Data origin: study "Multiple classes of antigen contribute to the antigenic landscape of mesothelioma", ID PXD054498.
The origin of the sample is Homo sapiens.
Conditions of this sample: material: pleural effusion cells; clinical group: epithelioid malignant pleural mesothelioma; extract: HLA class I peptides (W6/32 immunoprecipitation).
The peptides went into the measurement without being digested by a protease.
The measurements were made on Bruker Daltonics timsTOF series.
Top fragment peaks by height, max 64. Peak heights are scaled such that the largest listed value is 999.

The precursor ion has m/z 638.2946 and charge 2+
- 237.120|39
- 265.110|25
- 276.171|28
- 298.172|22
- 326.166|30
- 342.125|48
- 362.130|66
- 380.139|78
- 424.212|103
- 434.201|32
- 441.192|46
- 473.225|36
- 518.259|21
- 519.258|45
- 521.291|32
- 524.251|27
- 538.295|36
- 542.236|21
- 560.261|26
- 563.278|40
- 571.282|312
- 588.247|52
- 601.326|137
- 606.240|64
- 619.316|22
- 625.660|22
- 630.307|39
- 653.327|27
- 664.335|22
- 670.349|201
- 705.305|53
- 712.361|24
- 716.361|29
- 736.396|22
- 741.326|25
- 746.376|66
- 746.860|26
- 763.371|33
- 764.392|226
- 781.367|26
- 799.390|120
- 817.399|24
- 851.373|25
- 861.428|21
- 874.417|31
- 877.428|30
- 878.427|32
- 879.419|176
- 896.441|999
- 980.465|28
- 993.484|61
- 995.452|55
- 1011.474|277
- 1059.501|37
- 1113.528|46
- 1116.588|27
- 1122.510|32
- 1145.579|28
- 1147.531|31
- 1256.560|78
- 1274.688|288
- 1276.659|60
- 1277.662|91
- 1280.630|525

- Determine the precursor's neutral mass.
  1274.575 Da, obtained as 2 × (m/z − 1.00728).

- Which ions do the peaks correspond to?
  424.212 [y3 +KYN], 571.282 [y4 +F], 670.349 [y5 +V], 799.390 [y6 +E], 896.441 [y7 +P], 1011.474 [y8 +D], 265.110 [b2 +YT], 380.139 [b3 +D], 606.240 [b5 +PE], 705.305 [b6 +V], 980.465 [b8 +FK], 653.327 [y5-17], 781.367 [y6-18], 878.427 [y7-18], 879.419 [y7-17], 993.484 [y8-18], 362.130 [b3-18], 237.120 [a2], 276.171 [internal-FK], 326.166 [internal-PEV], 342.125 [internal-DPE], 441.192 [internal-DPEV], 538.295 [internal-VFKY], 601.326 [internal-PEVFK], 764.392 [internal-PEVFKY]

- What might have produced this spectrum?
  YTDPEVFKYN (99%)

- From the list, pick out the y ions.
  y3, y4, y5, y6, y7 and y8.

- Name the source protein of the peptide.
  Prostacyclin synthase (PTGIS, Q16647), residues 398 to 407.